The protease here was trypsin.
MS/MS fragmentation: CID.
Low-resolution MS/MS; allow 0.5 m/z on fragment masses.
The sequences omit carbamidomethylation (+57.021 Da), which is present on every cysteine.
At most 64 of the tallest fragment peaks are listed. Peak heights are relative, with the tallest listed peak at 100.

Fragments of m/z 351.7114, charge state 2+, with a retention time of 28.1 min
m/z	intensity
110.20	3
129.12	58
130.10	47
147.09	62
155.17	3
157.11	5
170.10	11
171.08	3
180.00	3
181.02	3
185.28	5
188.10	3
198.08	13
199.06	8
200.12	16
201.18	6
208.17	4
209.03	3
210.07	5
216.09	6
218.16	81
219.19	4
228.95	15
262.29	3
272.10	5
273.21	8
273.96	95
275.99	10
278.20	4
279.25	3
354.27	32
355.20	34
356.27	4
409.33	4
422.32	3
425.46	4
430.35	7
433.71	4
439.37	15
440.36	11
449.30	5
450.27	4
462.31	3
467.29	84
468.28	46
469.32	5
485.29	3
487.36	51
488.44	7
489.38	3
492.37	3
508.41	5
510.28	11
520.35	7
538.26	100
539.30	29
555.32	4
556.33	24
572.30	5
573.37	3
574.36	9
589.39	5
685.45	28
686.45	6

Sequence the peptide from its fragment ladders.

The precursor ion (m/z 351.7114, charge 2+) has a neutral mass of 701.408 Da.

The y ions, taken from the C-terminus, build up from water plus a proton (19.018):
y1 147.09: +128.07 = K/Q
y2 218.16: +71.07 = A
y4 430.35: +212.19 = tentatively D + P, or L/I + V, order unknown
y5 487.36: +57.01 = G
y6 574.36: +87.00 = S
Subtract the last y ion from the whole peptide (MH+): 128.06 = K/Q

b ladder, starting at 1.007 for a proton, read from the N-terminus:
b2 216.09: +215.08 = tentatively K/Q + S, or N + T, order unknown
b3 273.21: +57.12 = G
b5 485.29: +212.08 = tentatively D + P, or L/I + V, order unknown
b6 556.33: +71.04 = A
From the final b ion to the full peptide (MH+, water subtracted): 128.07 = K/Q

These singly charged ions give only part of the sequence: (K/Q)SG[212.08]A(K/Q).

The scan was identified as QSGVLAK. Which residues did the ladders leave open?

212.08 Da is VL, whose residues add up to 212.152.
Whole peptide: calculated 701.407 Da, measured 701.408.

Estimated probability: 99%
Marked peaks:
m/z 467.29: b5-H2O
m/z 218.16: y2
m/z 147.09: y1
m/z 129.12: y1-H2O
m/z 487.36: y5
m/z 355.20: b4-NH3
m/z 556.33: b6
m/z 200.12: y2-H2O
m/z 198.08: b2-H2O
m/z 574.36: y6
m/z 273.21: b3
m/z 430.35: y4
m/z 488.44: y5 13C
m/z 216.09: b2
m/z 356.27: b4-NH3 13C
m/z 485.29: b5
m/z 188.10: a2